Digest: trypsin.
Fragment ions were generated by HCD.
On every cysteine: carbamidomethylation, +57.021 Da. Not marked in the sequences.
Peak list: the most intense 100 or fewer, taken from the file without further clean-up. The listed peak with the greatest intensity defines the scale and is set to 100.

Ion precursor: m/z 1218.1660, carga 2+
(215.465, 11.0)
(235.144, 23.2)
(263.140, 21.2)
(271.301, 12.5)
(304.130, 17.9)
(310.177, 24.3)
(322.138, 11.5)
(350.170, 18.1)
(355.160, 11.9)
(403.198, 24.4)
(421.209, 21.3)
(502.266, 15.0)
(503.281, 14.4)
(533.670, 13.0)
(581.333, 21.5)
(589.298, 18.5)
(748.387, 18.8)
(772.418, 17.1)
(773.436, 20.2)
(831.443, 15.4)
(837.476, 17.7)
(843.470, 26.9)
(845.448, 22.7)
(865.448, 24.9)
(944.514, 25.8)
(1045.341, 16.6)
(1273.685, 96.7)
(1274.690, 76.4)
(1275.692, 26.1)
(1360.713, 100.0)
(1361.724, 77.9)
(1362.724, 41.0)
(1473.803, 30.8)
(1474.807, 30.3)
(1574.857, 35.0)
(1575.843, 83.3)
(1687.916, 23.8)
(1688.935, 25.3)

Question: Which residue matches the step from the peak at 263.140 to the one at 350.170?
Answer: That is a gap of 87.030, so it matches serine (S) (residue mass 87.032).

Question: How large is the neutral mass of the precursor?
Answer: A neutral mass of 2434.317 Da follows from (m/z − 1.00728) × 2.

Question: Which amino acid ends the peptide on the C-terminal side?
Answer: Lysine (K)

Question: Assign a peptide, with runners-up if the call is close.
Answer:
1. VYSAVDLLTLSPLGYASYLVYK (0.99)

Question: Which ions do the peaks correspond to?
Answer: 235.144 a(2), 263.140 b(2), 304.130 int. YSA-H2O, 310.177 y(2), 322.138 int. YSA, 350.170 b(3), 403.198 b(4)-H2O, 421.209 b(4), 502.266 b(5)-H2O, 589.298 int. PLGYAS, 748.387 b(7), 772.418 y(6), 843.470 y(7), 944.514 b(9)-H2O, 1273.685 y(11), 1274.690 y(11)+i, 1275.692 y(11)+2i, 1360.713 y(12), 1361.724 y(12)+i, 1362.724 y(12)+2i, 1473.803 y(13), 1474.807 y(13)+i, 1574.857 y(14), 1687.916 y(15)

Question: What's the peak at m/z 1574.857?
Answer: At m/z 1574.857 the ion is y(14), which denotes the last 14 residues (TLSPLGYASYLVYK), charge 1+.

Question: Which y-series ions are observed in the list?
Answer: y2, y6, y7, y11, y12, y13, y14 and y15.